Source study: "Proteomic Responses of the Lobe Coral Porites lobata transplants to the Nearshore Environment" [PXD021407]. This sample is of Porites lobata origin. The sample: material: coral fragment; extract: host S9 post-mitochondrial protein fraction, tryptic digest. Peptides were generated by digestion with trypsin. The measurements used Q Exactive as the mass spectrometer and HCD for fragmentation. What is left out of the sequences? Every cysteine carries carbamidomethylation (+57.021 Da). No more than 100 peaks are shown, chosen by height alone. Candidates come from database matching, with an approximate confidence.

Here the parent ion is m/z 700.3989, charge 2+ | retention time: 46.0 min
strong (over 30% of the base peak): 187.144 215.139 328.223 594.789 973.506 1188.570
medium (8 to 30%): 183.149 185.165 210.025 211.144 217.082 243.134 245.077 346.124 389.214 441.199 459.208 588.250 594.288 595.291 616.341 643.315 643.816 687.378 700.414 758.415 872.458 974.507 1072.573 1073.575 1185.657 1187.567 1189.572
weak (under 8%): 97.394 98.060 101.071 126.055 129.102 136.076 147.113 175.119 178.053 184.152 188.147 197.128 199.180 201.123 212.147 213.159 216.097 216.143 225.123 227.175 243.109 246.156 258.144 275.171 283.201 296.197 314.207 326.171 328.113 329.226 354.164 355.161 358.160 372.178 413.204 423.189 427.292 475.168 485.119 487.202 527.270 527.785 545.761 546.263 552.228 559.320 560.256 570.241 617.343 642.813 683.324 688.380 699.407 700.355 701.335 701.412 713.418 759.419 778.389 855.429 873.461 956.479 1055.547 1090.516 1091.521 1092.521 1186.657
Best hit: TLIVTNAAGGLNQK
Confidence: high
Also possible: n/a
Modifications: none
Chemical formula: C60H106N18O20
Theoretical neutral mass: 1398.7831 Da
Precursor error: +0.1 ppm
Share of listed intensity explained: 53%
Cleavages seen: 11 of 13
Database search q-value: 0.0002
Protein match: Purine nucleoside phosphorylase (PLOB_00008232, A0ABN8NAB8)
Position in protein: 118-131
Neutral mass: 1398.783 Da
Residues the ladder does not order: T1-L2, G10-L11
Annotated peaks: 147.113 (y1) | 275.171 (y2) | 389.214 (y3) | 559.320 (y5) | 616.341 (y6) | 687.378 (y7) | 758.415 (y8) | 872.458 (y9) | 973.506 (y10) | 1072.573 (y11) | 1185.657 (y12) | 215.139 (b2) | 328.223 (b3) | 427.292 (b4) | 713.418 (b7) | 129.102 (y1-H2O) | 258.144 (y2-NH3) | 855.429 (y9-NH3) | 956.479 (y10-NH3) | 1055.547 (y11-NH3) | 527.785 (y11-H2O++) | 197.128 (b2-H2O) | 187.144 (a2) | 185.165 (internal-IV-CO) | 199.180 (internal-LI-CO) | 201.123 (internal-VT) | 213.159 (internal-IV) | 216.097 (internal-TN) | 227.175 (internal-LI) | 243.109 (internal-NQ) | 296.197 (internal-IVT-H2O) | 314.207 (internal-IVT) | 101.071 (immonium Q) | 188.147 (a2 13C) | 216.143 (b2 13C) | 329.226 (b3 13C) | 617.343 (y6 13C) | 688.380 (y7 13C) | 759.419 (y8 13C) | 873.461 (y9 13C) | 974.507 (y10 13C) | 1073.575 (y11 13C) | 1186.657 (y12 13C)